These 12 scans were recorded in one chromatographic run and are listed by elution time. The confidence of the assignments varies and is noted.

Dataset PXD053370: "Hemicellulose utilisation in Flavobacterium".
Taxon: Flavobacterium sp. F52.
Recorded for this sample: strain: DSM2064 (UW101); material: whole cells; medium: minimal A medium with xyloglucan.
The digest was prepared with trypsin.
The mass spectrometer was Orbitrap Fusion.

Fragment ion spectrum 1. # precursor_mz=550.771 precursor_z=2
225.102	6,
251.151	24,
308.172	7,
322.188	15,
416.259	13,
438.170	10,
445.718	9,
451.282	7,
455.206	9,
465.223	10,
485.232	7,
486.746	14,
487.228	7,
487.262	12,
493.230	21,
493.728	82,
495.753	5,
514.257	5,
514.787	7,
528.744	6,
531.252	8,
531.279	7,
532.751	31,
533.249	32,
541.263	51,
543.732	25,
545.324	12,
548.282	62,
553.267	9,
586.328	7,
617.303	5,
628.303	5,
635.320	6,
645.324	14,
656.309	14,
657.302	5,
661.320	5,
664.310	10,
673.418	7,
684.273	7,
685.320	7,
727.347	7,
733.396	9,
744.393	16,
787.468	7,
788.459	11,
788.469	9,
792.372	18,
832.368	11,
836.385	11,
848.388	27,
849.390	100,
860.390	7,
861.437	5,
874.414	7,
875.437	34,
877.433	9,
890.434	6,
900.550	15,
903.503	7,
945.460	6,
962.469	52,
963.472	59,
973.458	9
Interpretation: not identified
Measured neutral mass: 1099.527 Da

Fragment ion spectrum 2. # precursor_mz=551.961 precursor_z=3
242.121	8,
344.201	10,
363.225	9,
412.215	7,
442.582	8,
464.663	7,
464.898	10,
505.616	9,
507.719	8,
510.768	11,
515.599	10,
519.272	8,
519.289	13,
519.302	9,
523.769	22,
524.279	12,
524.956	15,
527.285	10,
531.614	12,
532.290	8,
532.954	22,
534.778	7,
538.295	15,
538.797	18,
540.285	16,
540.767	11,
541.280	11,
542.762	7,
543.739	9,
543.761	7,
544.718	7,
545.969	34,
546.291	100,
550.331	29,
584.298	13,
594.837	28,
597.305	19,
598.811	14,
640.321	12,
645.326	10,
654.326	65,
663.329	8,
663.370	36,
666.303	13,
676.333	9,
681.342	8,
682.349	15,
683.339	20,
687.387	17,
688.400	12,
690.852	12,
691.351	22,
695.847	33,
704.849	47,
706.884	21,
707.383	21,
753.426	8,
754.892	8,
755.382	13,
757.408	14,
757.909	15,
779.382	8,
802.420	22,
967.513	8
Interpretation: unassigned
Measured neutral mass: 1652.861 Da

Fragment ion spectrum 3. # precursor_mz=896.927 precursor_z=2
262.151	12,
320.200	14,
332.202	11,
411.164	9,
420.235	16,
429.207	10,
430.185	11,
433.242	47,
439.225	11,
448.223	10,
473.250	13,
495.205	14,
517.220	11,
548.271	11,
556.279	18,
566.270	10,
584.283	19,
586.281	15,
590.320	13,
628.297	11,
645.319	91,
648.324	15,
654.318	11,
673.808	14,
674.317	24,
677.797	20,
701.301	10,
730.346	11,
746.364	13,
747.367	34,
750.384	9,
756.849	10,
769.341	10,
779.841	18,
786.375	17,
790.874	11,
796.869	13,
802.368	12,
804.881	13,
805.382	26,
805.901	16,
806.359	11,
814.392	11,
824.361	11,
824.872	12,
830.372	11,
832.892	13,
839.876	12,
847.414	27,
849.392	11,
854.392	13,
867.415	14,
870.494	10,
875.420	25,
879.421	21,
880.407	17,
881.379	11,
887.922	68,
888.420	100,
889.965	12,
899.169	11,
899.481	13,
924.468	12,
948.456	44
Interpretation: not identified
Measured neutral mass: 1791.839 Da

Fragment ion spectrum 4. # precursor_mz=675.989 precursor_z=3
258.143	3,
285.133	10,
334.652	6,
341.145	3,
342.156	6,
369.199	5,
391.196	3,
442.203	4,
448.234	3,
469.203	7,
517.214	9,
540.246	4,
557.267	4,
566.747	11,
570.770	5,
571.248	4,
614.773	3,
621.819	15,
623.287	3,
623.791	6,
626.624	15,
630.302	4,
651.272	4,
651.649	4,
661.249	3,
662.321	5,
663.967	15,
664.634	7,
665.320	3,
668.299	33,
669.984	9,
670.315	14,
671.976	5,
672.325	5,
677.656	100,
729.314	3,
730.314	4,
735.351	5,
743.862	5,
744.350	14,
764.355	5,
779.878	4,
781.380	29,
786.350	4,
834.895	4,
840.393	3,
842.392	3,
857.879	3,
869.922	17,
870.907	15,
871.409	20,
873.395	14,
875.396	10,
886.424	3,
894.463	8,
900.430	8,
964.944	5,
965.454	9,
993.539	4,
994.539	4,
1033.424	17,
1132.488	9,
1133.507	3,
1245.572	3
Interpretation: not identified
Measured neutral mass: 2024.945 Da

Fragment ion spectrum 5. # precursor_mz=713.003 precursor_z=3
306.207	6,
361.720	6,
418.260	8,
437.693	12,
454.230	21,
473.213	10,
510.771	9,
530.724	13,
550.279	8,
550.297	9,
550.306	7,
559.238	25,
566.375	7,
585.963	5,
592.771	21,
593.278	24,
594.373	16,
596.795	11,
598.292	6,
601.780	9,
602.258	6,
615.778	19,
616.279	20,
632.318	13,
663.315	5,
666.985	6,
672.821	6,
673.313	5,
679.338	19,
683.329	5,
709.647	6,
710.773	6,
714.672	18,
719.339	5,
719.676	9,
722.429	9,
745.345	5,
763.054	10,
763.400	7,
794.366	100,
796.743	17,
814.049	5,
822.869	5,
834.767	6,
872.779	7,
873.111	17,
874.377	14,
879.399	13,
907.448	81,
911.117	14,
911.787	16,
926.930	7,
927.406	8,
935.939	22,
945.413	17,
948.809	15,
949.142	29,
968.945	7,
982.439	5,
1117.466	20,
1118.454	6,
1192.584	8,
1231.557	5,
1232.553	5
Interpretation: unidentified
Measured neutral mass: 2135.987 Da

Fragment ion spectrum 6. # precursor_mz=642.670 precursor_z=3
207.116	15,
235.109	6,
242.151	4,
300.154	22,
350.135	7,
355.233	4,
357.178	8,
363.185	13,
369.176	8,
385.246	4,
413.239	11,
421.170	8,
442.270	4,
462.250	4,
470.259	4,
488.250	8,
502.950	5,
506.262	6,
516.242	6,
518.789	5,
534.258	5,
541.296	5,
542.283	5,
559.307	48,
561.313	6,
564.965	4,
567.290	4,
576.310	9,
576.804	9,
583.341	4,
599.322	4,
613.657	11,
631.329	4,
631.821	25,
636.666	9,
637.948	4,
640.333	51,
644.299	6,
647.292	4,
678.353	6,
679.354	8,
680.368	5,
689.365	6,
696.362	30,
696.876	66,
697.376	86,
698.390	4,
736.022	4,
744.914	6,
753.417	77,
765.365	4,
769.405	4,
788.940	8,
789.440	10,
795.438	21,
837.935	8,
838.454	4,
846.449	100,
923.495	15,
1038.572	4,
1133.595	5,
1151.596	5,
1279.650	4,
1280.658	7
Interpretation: SFNAILQDIQVHPVTDK at M+1
Confidence: 90%
PTMs: none; Elemental formula: C86H137N23O27; Monoisotopic mass: 1924.0054 Da; Measured neutral mass: 1924.988 Da (M+1 peak)
Fragment annotation: 363.19 (y3 +TDK); 462.25 (y4 +V); 559.31 (y5 +P); 696.36 (y6 +H); 795.44 (y7 +V); 923.50 (y8 +Q); 518.79 (y9^2 +I); 1151.60 (y10 +D); 576.31 (y10^2); 1279.65 (y11 +Q); 640.33 (y11^2); 696.88 (y12^2 +L); 753.42 (y13^2 +I); 788.94 (y14^2 +A); 235.11 (b2 +SF); 541.30 (y5-H2O); 542.28 (y5-NH3); 678.35 (y6-H2O); 679.35 (y6-NH3); 1133.60 (y10-H2O); 567.29 (y10-H2O^2); 631.33 (y11-H2O^2); 631.82 (y11-NH3^2); 744.91 (y13-NH3^2); 516.24 (b5-NH3); 207.12 (a2); 636.67 (parent-NH3^3); 242.15 (int(LQ)); 355.23 (int(ILQ)); 357.18 (int(LQD)); 470.26 (int(ILQD)); 697.38 (y12^2 iso1); 789.44 (y14^2 iso1); 1280.66 (y11 iso1)

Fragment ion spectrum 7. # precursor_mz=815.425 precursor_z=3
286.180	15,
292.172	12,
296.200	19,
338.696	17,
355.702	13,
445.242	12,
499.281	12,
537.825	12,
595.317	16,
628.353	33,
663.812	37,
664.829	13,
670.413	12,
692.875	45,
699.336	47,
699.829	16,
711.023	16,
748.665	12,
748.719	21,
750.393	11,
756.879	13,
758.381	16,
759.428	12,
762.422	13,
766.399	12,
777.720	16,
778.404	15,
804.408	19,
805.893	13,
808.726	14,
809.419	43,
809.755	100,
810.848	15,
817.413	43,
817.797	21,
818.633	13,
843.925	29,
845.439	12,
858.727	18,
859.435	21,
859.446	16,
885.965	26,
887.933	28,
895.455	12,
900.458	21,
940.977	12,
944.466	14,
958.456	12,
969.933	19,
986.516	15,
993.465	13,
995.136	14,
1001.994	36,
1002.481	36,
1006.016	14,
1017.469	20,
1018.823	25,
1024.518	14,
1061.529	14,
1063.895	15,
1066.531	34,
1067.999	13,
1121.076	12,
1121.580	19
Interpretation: no peptide assigned
Measured neutral mass: 2443.253 Da

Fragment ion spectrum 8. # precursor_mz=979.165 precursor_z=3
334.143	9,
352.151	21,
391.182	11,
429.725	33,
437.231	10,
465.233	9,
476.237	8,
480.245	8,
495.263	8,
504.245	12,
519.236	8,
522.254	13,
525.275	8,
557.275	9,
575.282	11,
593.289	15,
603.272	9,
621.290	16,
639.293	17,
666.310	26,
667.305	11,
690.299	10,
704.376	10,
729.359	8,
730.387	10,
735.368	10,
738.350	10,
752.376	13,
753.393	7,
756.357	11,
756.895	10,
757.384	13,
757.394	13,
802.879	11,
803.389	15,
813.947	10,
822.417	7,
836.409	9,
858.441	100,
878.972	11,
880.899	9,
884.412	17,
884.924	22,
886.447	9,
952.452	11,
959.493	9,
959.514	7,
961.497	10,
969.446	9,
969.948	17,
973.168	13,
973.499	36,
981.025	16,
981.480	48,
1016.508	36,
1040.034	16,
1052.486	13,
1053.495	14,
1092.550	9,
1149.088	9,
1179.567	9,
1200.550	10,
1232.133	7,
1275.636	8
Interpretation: unassigned
Measured neutral mass: 2934.473 Da

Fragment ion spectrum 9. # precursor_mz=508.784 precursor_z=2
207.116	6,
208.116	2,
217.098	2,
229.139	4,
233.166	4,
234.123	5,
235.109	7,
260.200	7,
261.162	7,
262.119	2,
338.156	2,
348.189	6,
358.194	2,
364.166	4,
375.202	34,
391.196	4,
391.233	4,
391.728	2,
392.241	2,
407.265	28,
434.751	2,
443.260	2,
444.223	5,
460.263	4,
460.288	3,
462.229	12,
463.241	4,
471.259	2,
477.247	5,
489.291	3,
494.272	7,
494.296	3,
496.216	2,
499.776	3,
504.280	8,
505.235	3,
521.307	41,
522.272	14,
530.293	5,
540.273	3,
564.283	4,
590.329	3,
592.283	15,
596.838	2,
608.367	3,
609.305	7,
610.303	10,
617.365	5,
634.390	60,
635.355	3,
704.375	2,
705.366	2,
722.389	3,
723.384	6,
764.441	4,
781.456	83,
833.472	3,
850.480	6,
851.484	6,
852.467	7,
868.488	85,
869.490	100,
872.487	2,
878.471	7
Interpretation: FSFLNFLK at M+1
Confidence: 90%
PTMs: none; Elemental formula: C52H74N10O11; Monoisotopic mass: 1014.5539 Da; Measured neutral mass: 1015.553 Da (M+1 peak)
Fragment annotation: 260.20 (y2 +LK); 407.27 (y3 +F); 521.31 (y4 +N); 261.16 (y4^2); 634.39 (y5 +L); 781.46 (y6 +F); 391.23 (y6^2); 868.49 (y7 +S); 434.75 (y7^2); 235.11 (b2 +FS); 609.31 (b5 +FLN); 504.28 (y4-NH3); 617.37 (y5-NH3); 764.44 (y6-NH3); 850.48 (y7-H2O); 217.10 (b2-H2O); 364.17 (b3-H2O); 477.25 (b4-H2O); 592.28 (b5-NH3); 207.12 (a2); 499.78 (parent-NH3^2); 234.12 (int(NF-CO)); 262.12 (int(NF)); 348.19 (int(SFL)); 375.20 (int(FLN)); 522.27 (int(FLNF)); 610.30 (b5 iso1); 851.48 (y7-H2O iso1); 869.49 (y7 iso1)

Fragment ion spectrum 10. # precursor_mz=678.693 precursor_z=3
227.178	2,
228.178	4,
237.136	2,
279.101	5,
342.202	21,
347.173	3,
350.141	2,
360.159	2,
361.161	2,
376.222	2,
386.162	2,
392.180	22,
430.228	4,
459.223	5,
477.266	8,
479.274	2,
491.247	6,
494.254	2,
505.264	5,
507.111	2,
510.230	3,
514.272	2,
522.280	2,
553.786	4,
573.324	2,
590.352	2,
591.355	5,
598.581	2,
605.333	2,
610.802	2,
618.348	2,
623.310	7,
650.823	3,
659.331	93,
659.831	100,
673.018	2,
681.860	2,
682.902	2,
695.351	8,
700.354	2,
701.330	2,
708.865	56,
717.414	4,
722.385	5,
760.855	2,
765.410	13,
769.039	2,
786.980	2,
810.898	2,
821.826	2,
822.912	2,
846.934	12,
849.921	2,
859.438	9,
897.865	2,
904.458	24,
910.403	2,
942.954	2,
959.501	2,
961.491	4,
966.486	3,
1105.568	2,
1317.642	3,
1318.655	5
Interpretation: unassigned
Measured neutral mass: 2033.057 Da

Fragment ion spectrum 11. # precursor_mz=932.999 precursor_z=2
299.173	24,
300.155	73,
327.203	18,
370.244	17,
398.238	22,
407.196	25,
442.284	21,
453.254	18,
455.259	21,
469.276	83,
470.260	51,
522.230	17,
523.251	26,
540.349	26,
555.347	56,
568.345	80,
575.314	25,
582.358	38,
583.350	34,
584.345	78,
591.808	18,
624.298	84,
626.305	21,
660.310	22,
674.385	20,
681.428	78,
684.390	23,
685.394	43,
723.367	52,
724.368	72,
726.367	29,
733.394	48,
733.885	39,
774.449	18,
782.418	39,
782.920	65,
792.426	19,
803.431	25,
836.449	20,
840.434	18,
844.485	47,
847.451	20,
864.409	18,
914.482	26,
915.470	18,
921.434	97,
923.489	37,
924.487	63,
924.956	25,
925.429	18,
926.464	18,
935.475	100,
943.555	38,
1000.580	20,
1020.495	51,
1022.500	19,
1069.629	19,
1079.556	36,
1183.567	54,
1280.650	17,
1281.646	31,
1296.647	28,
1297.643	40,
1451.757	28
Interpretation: unidentified
Measured neutral mass: 1863.983 Da
Part of the spectrum fits: LAGGVAVLYVGAASEVEMK (2+), giving 299.17 (b4); 398.24 (b5); 407.20 (y3); 469.28 (b6); 568.35 (b7); 681.43 (b8); 864.41 (y8); 921.43 (y9); 943.56 (b10); 1000.58 (b11); 1183.57 (y11); 1296.65 (y12)

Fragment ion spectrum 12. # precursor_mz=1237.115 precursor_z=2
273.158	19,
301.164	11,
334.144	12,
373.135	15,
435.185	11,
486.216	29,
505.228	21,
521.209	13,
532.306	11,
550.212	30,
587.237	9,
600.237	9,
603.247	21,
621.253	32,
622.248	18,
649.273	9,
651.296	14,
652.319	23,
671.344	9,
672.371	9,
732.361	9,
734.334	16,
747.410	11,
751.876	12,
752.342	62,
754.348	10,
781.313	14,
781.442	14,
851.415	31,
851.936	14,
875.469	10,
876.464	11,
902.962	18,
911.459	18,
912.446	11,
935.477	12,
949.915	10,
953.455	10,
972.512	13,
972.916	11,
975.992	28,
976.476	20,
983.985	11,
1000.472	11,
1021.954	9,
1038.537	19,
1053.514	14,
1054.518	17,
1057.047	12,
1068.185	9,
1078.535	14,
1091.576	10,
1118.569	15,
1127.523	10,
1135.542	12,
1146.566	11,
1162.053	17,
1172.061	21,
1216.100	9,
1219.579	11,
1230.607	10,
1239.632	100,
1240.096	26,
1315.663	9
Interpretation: unidentified
Measured neutral mass: 2472.215 Da